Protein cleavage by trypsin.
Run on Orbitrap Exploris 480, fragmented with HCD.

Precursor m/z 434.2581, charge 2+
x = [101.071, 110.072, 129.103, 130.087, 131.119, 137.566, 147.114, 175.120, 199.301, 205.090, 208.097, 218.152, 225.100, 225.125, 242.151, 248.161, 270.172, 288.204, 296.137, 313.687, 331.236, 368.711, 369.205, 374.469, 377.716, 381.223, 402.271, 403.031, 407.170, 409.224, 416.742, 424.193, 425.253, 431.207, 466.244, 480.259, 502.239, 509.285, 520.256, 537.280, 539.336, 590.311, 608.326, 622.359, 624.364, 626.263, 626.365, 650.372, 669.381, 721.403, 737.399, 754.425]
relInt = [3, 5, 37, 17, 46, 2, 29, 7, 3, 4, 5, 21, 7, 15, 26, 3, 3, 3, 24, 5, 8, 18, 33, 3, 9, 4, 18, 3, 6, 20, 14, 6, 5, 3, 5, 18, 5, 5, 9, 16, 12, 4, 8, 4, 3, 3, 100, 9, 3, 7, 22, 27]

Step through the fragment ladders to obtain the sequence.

A neutral mass of 866.502 Da follows from the precursor at m/z 434.2581 with charge 2+.

y series, read from the C-terminus, starting from water plus a proton (19.018):
y1 147.114: +128.096 = K
y2 218.152: +71.038 = A
y3 331.236: +113.084 = L/I
y4 402.271: +71.035 = A
y5 539.336: +137.065 = H
y6 626.365: +87.029 = S
y7 754.425: +128.060 = Q
End of the y ladder to MH+: 113.08 = L/I

b ladder, starting at 1.007 for a proton, read from the N-terminus:
b2 242.151: +241.144 = possibly L/I + Q
b4 466.244: +224.093 = possibly H + S
b5 537.280: +71.036 = A
b6 650.372: +113.092 = L/I
b7 721.403: +71.031 = A
Subtract the last b ion from the whole peptide (MH+, less water): 128.10 = K

The peptide in the match is LQSHAIAK, at 866.497 Da by calculation. The steps do not tell L from I, so the letters chosen there are not shown by the ladders.

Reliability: confident
Ion assignments:
Imm-Q	101.071
Imm-H	110.072
y1-H2O	129.103
y1-NH3	130.087
y1	147.114
y2	218.152
internal SH	225.100
b2-NH3	225.125
b2	242.151
y5 2+	270.172
internal SHA	296.137
y6 2+	313.687
y3	331.236
y7-H2O 2+	368.711
y7-NH3 2+	369.205
y7 2+	377.716
y4	402.271
internal SHAI	409.224
prec-H2O 2+	425.253
b4	466.244
a5	509.285
b5-NH3	520.256
b5	537.280
y5	539.336
y6	626.365
b6	650.372
b7	721.403
y7-NH3	737.399
y7	754.425